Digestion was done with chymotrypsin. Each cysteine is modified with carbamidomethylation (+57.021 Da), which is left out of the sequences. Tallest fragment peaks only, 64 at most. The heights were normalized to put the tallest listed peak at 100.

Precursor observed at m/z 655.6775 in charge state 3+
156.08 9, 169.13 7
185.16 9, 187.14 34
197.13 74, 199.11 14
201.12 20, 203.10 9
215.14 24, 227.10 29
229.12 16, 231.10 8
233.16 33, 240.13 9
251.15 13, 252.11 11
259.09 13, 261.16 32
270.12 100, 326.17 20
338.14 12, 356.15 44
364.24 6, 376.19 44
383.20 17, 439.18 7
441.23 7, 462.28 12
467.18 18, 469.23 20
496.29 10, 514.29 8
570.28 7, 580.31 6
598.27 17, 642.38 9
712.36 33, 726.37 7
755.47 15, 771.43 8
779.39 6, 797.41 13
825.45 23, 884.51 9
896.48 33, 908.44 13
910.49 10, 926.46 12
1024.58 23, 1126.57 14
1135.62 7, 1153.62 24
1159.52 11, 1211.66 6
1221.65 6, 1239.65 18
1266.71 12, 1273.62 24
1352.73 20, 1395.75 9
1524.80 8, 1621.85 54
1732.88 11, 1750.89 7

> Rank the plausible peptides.
#1 LTEPEEIEKAISEIIHN [high]

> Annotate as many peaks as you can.
y2 270.12, b2-18 197.13, y14 1621.85, int EPE 356.15, a2 187.14, y8 896.48, y6 712.36, int EP 227.10, b2 215.14, y10 1153.62, y7 825.45, y9 1024.58, int PEEI 469.23, b3-18 326.17, int IS 201.12, int PEEIE 598.27, y3 383.20, int EP-28 199.11, int EE 259.09, int IH 251.15, y11 1266.71, y16(2+) 926.46, int EPE-18 338.14, y2-18 252.11, y15-18 1732.88, y4 496.29, y12 1395.75, int TE-28 203.10, y4-17(2+) 240.13, y13 1524.80, int TE 231.10, b13-18(2+) 726.37, y10-18 1135.62, b4 441.23, y15 1750.89, b5 570.28, int IIH 364.24